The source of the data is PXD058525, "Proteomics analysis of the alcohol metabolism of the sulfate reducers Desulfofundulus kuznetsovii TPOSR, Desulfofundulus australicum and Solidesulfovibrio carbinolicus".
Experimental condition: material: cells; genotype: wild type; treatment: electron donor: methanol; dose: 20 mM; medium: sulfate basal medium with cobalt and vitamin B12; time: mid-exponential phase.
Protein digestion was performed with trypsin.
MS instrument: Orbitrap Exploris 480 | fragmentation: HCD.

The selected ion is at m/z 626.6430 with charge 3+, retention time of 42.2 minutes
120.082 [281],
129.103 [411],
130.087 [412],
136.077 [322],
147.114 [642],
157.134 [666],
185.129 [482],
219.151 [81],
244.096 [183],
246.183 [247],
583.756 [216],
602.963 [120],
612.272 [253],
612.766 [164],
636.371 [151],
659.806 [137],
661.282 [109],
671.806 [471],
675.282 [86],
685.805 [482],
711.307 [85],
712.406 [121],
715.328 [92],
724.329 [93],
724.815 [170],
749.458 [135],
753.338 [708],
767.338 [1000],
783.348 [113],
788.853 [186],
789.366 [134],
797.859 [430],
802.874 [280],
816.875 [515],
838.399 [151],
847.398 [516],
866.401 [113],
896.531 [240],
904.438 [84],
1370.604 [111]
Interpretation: ALVFEGLPEGDGFYVVK and a calcium ion in place of two protons (+37.947 Da), position not fixed by the fragments
Match probability: 90%
Peak annotations:
120.082 [281] "imm F",
129.103 [411] "y1-H2O",
130.087 [412] "y1-NH3",
136.077 [322] "imm Y",
147.114 [642] "y1",
157.134 [666] "a2",
185.129 [482] "b2",
219.151 [81] "?",
244.096 [183] "?",
246.183 [247] "y2",
583.756 [216] "?",
602.963 [120] "y16³⁺",
612.272 [253] "?",
612.766 [164] "?",
636.371 [151] "?",
659.806 [137] "y12²⁺",
661.282 [109] "?",
671.806 [471] "?",
675.282 [86] "?",
685.805 [482] "?",
711.307 [85] "?",
712.406 [121] "y6",
715.328 [92] "y13-H2O²⁺",
724.329 [93] "y13²⁺",
724.815 [170] "?",
749.458 [135] "?",
753.338 [708] "?",
767.338 [1000] "?",
783.348 [113] "?",
788.853 [186] "y14-H2O²⁺",
789.366 [134] "?",
797.859 [430] "y14²⁺",
802.874 [280] "?",
816.875 [515] "?",
838.399 [151] "y15-H2O²⁺",
847.398 [516] "y15²⁺",
866.401 [113] "?",
896.531 [240] "?",
904.438 [84] "?",
1370.604 [111] "b13"